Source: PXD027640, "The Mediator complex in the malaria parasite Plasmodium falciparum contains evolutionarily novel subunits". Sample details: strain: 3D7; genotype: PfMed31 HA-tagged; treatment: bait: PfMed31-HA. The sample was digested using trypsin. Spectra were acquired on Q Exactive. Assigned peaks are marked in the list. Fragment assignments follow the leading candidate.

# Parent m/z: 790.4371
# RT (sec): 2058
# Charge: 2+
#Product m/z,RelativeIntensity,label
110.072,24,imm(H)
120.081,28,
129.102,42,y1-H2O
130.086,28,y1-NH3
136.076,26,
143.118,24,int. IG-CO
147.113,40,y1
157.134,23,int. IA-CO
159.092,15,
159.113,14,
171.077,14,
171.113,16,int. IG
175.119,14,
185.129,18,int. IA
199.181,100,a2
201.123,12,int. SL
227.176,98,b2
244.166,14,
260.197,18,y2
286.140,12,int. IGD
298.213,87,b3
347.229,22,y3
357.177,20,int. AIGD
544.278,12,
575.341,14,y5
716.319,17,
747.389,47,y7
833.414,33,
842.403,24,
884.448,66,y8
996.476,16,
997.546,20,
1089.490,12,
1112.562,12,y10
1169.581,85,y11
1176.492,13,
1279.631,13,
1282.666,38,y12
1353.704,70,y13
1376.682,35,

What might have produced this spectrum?
IIAIGDIHGDVESLK (0.99)